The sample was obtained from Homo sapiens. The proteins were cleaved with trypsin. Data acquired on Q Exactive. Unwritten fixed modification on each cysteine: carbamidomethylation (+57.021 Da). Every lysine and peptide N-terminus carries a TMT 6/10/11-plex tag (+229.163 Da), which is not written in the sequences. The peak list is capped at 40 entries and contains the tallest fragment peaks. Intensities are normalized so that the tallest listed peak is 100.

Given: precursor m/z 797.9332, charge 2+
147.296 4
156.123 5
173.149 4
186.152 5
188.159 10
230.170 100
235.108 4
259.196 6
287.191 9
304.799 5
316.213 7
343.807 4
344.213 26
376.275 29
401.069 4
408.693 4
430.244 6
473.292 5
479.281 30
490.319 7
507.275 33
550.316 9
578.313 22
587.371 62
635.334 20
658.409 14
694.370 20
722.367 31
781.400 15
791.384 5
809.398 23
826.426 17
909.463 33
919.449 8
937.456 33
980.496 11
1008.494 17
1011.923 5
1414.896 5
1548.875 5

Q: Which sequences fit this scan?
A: GGYAGSSQAPNK - confident

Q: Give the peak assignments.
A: 230.170 (whole tag), 235.108 (YA internal), 259.196 (a1), 287.191 (b1), 344.213 (b2), 376.275 (y1), 473.292 (y2-NH3), 479.281 (a3), 490.319 (y2), 507.275 (b3), 550.316 (a4), 578.313 (b4), 587.371 (y3), 635.334 (b5), 658.409 (y4), 694.370 (a6), 722.367 (b6), 781.400 (a7), 791.384 (b7-H2O), 809.398 (b7), 909.463 (a8), 919.449 (b8-H2O), 937.456 (b8), 980.496 (a9), 1008.494 (b9)

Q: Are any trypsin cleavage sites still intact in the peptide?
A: None present.

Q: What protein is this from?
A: Ubiquitin-associated protein 2 (UBAP2, Q5T6F2), residues 982 to 993.